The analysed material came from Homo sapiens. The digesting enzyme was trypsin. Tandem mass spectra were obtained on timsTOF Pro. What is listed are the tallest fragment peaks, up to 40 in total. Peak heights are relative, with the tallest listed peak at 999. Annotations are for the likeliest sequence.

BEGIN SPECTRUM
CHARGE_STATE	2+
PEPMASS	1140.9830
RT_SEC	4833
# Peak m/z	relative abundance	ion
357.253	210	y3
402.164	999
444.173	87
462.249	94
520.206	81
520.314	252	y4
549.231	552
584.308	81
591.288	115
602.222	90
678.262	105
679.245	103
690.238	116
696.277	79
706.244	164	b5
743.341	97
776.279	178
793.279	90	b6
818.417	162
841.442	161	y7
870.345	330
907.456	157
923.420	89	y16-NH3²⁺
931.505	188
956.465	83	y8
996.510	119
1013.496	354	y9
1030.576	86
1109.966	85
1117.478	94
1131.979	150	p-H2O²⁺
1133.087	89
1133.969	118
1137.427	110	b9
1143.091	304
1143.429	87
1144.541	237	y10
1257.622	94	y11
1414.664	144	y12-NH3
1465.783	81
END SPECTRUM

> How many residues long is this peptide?
Length: 19 residues.

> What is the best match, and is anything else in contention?
1. C[+71.0371]EDTWSGC[+71.0371]IMGDTGYYLPK: 99%

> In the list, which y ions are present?
y3, y4, y7, y8, y9, y10 and y11.

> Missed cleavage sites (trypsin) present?
Zero missed sites.

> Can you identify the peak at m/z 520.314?
Peak at m/z 520.314, assigned y4: the last 4 residues (YLPK), charge 1+.